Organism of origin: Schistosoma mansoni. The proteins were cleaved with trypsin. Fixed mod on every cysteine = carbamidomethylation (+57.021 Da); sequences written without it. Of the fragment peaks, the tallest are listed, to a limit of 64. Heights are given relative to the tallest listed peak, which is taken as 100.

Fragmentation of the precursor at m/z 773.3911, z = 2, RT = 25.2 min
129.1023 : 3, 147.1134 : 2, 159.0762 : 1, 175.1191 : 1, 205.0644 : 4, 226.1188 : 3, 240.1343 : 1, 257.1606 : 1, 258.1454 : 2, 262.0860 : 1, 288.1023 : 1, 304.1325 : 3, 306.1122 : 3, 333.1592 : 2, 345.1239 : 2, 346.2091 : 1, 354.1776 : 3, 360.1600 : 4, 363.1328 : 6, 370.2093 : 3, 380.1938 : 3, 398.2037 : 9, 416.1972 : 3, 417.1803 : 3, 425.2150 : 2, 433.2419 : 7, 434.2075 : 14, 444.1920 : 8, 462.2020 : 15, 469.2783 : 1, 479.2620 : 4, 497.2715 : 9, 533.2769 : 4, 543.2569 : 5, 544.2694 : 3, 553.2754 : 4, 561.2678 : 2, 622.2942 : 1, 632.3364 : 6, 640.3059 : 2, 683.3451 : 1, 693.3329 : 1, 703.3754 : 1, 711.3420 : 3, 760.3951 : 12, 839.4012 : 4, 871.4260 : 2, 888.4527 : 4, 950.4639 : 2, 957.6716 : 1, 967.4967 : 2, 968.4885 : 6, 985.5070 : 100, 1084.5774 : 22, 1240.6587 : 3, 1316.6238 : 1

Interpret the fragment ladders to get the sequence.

At charge 2+, a precursor m/z of 773.3911 gives a neutral mass of 1544.768 Da.

y ions in order from the C-terminus, measured from water plus a proton (19.018):
y1 147.1134: +128.0956 = K
y3 346.2091: +199.0957 = a gap that could be A + Q
y4 433.2419: +87.0328 = S
y6 632.3364: +199.0945 = a gap that could be A + Q
y7 703.3754: +71.0390 = A
y8 760.3951: +57.0197 = G
y9 888.4527: +128.0576 = Q
y10 985.5070: +97.0543 = P
y11 1084.5774: +99.0704 = V
y(n) 1240.6587: +156.0813 = a gap that could be R, or G + V
Last y -> MH+ (whole peptide): 305.12 = an unresolved gap

From the N-terminus, the b series, with one proton (1.007) as its origin:
b2 159.0762: +158.0689 = a gap that could be A + S, or G + T
b3 306.1122: +147.0360 = M(+15.99)
b4 363.1328: +57.0206 = G
b5 462.2020: +99.0692 = V
b6 561.2678: +99.0658 = V

Combined: [gap 158.0689]M[+15.9949]GVVPQGA[gap 199.0945]S[gap 199.0957]K. These steps give only the mass of each gap.

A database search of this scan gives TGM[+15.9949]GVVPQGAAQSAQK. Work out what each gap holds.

TG weighs 158.069, for the gap of 158.0689.
AQ weighs 199.096, for the gap of 199.0945.
AQ weighs 199.096, for the gap of 199.0957.
Whole peptide: calculated 1544.762 Da, measured 1544.768.

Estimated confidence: very strong, 99%
Interpreted peaks: y1-H2O (129.10), y1 (147.11), b2 (159.08), internal GM[+15.9949] (205.06), internal PQ (226.12), y2-H2O (257.16), y2-NH3 (258.15), internal GM[+15.9949]G (262.09), b3-H2O (288.10), internal M[+15.9949]GV (304.13), b3 (306.11), b4-H2O (345.12), y3 (346.21), internal PQGA (354.18), b4 (363.13), b5-CH4SO (398.20), internal PQGAA (425.22), y4 (433.24), a5 (434.21), b5-H2O (444.19), b5 (462.20), b6-CH4SO (497.27), a6 (533.28), b6-H2O (543.26), y5-NH3 (544.27), internal PQGAAQ (553.28), b6 (561.27), y6 (632.34), b7-H2O (640.31), y7 (703.38), y8 (760.40), y9-NH3 (871.43), y9 (888.45), y10-H2O (967.50), y10-NH3 (968.49), y10 (985.51), y11 (1084.58), y13 (1240.66)